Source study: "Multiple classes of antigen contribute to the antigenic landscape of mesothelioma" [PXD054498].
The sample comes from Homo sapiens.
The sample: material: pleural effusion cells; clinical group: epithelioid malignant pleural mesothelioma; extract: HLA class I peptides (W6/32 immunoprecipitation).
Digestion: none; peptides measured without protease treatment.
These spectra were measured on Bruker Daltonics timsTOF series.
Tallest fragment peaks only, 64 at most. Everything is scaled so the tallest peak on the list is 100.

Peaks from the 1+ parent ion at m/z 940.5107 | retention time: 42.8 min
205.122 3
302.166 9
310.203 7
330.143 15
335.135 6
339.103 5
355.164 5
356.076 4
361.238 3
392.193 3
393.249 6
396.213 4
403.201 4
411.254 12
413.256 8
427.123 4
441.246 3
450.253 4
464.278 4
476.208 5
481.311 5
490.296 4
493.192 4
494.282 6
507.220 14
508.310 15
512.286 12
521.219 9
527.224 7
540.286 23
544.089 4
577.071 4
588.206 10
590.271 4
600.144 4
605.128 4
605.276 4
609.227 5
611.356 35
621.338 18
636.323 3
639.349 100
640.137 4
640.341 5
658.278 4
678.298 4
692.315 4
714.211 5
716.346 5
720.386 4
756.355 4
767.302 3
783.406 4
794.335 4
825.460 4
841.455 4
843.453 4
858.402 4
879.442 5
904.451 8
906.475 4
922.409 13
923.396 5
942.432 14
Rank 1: MPTPLVPSV (prob. 90%)
PTMs: none
Calculated mass: 939.5099 Da
Precursor error: -6.9 ppm
Share of listed intensity explained: 46%
Protein match: Intersectin-2 (ITSN2, Q9NZM3)
Position in protein: 154-162
Precursor neutral mass: 939.503 Da
Order not fixed by the main ion series: M1-T3, P4-L5, S8-V9
Ion assignments: 205.122 [y2], 302.166 [y3], 330.143 [b3], 411.254 [int TPLV], 508.310 [int PTPLV], 512.286 [a5], 540.286 [b5], 611.356 [y6], 621.338 [b6-H2O], 639.349 [b6]